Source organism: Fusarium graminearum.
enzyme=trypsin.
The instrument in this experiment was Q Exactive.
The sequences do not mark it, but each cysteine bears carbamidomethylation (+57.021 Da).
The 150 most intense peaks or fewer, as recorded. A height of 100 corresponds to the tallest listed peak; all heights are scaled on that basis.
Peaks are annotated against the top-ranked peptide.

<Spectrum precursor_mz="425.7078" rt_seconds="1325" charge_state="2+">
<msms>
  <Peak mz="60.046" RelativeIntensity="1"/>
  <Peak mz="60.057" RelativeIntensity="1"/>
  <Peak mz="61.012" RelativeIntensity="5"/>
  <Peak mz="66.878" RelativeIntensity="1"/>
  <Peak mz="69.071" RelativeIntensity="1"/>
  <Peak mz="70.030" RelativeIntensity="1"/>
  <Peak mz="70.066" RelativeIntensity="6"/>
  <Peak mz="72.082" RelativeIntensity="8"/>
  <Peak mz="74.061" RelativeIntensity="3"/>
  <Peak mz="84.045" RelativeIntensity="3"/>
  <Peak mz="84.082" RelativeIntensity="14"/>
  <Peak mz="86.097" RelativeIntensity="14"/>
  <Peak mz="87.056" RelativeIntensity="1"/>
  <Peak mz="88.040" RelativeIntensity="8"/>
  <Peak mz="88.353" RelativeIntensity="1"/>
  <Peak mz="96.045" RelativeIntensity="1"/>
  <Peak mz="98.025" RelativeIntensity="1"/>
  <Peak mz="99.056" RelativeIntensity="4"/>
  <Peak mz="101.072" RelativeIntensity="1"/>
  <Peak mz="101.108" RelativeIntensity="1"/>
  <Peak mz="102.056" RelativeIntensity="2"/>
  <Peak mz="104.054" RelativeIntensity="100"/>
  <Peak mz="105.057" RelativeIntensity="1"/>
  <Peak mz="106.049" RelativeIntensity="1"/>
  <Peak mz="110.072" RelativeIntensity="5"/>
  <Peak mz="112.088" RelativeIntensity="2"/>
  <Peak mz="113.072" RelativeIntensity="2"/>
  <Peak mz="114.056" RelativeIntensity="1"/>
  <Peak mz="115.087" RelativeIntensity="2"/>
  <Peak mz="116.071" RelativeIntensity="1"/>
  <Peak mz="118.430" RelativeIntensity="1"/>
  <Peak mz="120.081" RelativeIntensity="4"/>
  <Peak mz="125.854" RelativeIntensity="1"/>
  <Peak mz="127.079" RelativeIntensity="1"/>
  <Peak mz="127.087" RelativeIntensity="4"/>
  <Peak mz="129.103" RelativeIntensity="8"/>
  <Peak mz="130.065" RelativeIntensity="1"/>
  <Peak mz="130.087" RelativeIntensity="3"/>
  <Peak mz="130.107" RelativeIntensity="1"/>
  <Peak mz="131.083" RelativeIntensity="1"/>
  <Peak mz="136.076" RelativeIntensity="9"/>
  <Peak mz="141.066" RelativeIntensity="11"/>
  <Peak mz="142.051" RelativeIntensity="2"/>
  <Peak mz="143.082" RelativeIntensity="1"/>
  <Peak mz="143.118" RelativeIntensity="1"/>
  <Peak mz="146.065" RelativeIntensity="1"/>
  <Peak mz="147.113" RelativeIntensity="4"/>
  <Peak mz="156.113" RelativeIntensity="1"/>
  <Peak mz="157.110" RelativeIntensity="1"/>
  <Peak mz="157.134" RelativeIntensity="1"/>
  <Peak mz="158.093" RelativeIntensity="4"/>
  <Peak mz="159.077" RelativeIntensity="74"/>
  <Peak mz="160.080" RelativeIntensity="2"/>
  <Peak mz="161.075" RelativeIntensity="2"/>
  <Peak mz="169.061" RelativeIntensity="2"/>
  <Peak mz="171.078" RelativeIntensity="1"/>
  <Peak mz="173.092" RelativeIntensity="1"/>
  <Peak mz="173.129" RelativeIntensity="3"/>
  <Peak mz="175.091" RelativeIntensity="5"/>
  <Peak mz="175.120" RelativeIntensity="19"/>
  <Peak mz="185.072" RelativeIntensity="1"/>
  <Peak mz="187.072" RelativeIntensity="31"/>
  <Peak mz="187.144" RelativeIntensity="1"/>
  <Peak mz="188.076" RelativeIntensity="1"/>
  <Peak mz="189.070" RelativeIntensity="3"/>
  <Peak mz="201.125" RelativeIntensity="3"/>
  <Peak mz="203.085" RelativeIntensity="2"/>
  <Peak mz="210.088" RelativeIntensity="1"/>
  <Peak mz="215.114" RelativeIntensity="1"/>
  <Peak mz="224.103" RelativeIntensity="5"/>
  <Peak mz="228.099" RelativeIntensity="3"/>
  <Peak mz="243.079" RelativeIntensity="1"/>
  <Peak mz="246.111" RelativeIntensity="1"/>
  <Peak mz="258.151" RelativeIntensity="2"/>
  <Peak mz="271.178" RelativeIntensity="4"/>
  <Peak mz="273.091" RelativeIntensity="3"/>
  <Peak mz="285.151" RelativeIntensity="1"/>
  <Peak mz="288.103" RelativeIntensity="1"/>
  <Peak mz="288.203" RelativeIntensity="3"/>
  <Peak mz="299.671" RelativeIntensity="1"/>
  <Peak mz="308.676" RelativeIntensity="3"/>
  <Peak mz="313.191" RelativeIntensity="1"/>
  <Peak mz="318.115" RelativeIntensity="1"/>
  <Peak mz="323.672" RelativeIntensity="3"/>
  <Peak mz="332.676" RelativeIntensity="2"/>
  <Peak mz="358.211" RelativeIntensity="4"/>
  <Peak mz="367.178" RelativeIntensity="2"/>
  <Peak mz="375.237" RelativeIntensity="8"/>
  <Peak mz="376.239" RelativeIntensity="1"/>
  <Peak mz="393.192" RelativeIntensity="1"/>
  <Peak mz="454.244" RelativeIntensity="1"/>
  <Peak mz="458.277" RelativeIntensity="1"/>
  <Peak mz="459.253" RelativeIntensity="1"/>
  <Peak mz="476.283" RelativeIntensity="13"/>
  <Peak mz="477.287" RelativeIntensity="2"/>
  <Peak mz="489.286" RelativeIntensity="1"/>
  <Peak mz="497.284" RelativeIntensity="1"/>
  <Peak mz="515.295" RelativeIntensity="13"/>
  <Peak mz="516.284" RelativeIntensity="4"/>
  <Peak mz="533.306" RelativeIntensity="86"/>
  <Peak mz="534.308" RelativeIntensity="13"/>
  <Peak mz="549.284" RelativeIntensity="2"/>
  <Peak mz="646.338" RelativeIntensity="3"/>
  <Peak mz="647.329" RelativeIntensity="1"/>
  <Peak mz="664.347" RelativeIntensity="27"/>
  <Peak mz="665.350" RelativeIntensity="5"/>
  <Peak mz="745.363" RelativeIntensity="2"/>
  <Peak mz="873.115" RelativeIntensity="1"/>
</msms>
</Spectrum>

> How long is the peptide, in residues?
8 amino acid residues.

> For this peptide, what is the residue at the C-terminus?
R (arginine).

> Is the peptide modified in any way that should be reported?
No modification to report.

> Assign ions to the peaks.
{"175.120": "y1", "288.203": "y2", "375.237": "y3", "476.283": "y4", "533.306": "y5", "664.347": "y6", "332.676": "y6++", "187.072": "b2", "318.115": "b3", "157.110": "y1-H2O", "158.093": "y1-NH3", "271.178": "y2-NH3", "358.211": "y3-NH3", "458.277": "y4-H2O", "459.253": "y4-NH3", "515.295": "y5-H2O", "516.284": "y5-NH3", "258.151": "y5-H2O++", "646.338": "y6-H2O", "323.672": "y6-H2O++", "169.061": "b2-H2O", "88.040": "a1", "159.077": "a2", "161.075": "int. MG-CO", "173.129": "int. SL-CO", "175.091": "int. AM-CO", "189.070": "int. MG", "201.125": "int. SL", "203.085": "int. AM", "228.099": "int. GTS-H2O", "246.111": "int. GTS", "60.046": "immonium S", "74.061": "immonium T", "86.097": "immonium L/I", "104.054": "immonium M", "112.088": "immonium R-NH3", "105.057": "immonium M isotope", "160.080": "a2 isotope", "188.076": "b2 isotope", "376.239": "y3 isotope", "477.287": "y4 isotope", "534.308": "y5 isotope", "665.350": "y6 isotope"}

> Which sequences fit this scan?
DAMGTSLR
Probability: 0.99

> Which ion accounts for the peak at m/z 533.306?
mz=533.306; ion=y5; description=the last 5 residues (GTSLR), charge 1+